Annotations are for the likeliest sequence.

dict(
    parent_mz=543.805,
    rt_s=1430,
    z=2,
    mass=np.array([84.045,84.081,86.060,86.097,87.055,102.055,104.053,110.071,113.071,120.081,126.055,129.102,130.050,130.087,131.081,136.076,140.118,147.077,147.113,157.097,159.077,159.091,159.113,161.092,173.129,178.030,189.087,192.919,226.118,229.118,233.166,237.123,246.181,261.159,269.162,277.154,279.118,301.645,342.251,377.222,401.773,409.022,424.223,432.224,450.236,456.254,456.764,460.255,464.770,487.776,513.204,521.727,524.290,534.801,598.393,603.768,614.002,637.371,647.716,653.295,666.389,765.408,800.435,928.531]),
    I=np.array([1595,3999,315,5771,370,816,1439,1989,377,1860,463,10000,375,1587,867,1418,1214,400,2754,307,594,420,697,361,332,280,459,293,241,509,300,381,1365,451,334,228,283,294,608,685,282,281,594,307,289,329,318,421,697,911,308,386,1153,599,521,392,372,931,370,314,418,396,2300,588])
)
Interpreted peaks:
y1 +K: 147.11
y2 +V: 246.18
y3 +M: 377.22
y4 +F: 524.29
y5 +I: 637.37
y6 +Y: 800.44
y7 +K: 928.53
y7(2+): 464.77
b2 +GT: 159.08
b4 +KY: 450.24
y1-H2O: 129.10
y1-NH3: 130.09
y7-NH3(2+): 456.25
b3-H2O: 269.16
b4-H2O: 432.22
a2: 131.08
precursor-H2O(2+): 534.80
internal IF-CO: 233.17
internal IF: 261.16
internal YI: 277.15
internal FM: 279.12
internal YIF: 424.22
imm(K-NH3): 84.08
imm(L/I): 86.10
imm(M): 104.05
imm(F): 120.08
imm(Y): 136.08
Peptide matches: {"GTKYIFMVK": 0.99}
Mods: none | Explained intensity: 69% | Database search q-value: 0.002 | Taxon: Homo sapiens | Precursor neutral mass: 1085.595 Da | Residues whose order the peaks leave open: G1-T2

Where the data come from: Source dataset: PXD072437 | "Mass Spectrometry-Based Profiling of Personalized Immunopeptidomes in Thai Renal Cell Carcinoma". Sample from Homo sapiens. Sample details: material: kidney tumour tissue; clinical group: renal cell carcinoma; extract: HLA class I immunopeptides (W6/32 immunoprecipitation); fraction: 4. The workflow contained no protease digestion step. Instrument = Q Exactive HF.